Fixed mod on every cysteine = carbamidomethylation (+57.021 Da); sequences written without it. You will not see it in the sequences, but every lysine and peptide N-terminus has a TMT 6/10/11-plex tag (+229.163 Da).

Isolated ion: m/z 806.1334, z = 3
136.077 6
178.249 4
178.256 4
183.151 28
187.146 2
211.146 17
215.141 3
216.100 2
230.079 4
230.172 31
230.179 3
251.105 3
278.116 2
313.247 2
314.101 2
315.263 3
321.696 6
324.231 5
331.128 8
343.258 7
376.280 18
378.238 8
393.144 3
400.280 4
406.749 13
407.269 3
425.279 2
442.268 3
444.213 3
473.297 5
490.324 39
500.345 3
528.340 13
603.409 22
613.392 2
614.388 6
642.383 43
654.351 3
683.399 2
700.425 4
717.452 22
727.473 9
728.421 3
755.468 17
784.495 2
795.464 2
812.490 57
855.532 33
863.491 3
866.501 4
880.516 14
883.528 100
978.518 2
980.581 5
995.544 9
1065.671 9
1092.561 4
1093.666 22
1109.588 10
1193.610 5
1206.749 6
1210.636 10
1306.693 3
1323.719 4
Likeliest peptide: LGQNLGAPILTNDYNLNK
Certainty: almost certain, 99%
Alternatives: none
PTMs: only the fixed ones
Mass error: +10.6 ppm
Intensity explained: 92%
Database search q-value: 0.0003
Organism: Desulfitobacterium hafniense
Order taken from the database: none
Explained peaks: 136.08 Y immonium, 183.15 internal PI-CO, 187.15 internal LT-CO, 211.15 internal PI, 215.14 internal LT, 216.10 internal TN, 230.08 internal ND, 230.17 intact tag, 278.12 internal YN, 315.26 a1, 324.23 internal PIL, 331.13 internal TND, 343.26 b1, 376.28 y1, 393.14 internal NDY, 400.28 b2, 425.28 internal PILT, 442.27 internal ILTN, 444.21 internal LTND, 473.30 y2-NH3, 490.32 y2, 500.35 a3, 528.34 b3, 603.41 y3, 614.39 a4, 642.38 b4, 654.35 internal PILTND, 700.43 y4-NH3, 717.45 y4, 727.47 a5, 755.47 b5, 784.50 a6, 795.46 b6-NH3, 812.49 b6, 855.53 a7, 863.49 y5-NH3, 866.50 b7-NH3, 880.52 y5, 883.53 b7, 978.52 y6-NH3, 980.58 b8, 995.54 y6, 1065.67 a9, 1092.56 y7-NH3, 1093.67 b9, 1109.59 y7, 1193.61 y8-NH3, 1206.75 b10, 1210.64 y8, 1306.69 y9-NH3, 1323.72 y9

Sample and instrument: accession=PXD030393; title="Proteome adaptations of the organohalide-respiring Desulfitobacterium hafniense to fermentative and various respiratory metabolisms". The material is from Desulfitobacterium hafniense DCB-2. Sample conditions: strain: DCB-2; material: cells; extract: OFF-Gel peptide fraction; fraction: 05. Peptides were produced with trypsin as the protease. Acquisition: HCD on Orbitrap Fusion Lumos.